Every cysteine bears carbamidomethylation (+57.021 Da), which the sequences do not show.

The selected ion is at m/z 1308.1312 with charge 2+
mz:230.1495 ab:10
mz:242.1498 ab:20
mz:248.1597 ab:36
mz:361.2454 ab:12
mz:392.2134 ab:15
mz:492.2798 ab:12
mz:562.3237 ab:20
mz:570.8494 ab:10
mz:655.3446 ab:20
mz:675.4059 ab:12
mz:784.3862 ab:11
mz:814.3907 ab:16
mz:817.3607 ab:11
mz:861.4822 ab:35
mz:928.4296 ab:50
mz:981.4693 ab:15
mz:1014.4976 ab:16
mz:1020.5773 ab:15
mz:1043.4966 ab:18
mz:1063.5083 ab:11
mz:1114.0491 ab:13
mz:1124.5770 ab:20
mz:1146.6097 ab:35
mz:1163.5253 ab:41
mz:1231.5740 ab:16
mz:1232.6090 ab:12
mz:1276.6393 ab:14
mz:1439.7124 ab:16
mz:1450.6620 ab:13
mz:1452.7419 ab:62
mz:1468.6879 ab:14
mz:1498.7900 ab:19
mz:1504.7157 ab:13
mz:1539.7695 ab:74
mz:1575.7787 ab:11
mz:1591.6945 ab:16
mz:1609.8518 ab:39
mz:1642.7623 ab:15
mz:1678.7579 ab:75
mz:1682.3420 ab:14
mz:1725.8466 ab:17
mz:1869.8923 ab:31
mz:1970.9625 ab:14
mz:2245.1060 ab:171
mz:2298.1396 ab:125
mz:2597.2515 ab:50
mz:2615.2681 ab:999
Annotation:
* 248.16 = y(2)
* 361.25 = y(3)
* 492.28 = y(4)
* 655.34 = y(5)
* 784.39 = y(6)
* 1014.50 = y(8)
* 1452.74 = y(12)
* 1539.77 = y(13)
* 2298.14 = y(20)
* 817.36 = b(8)
* 1163.53 = b(11)
* 230.15 = y(2)-H2O
* 2615.27 = parent
Top candidate: TSEPVSDTMKSPLLDVMEYMITK
Est. probability: 90%
Mods: none; Calculated monoisotopic mass: 2614.2580 Da; Mass error: -3.9 ppm; Source protein: Uncharacterized protein (NEMVEDRAFT_v1g236748, A7RYG0); Order taken from the database: T1-E3, P4-T8, M9-K10, P12-D15, V16-M17, T22-K23

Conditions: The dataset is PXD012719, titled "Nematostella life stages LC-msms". The sample under study is from Nematostella vectensis. Enzyme: trypsin. Acquisition was done on Q Exactive. Fragment peaks have been charge-reduced to 1+ wherever their charge could be determined.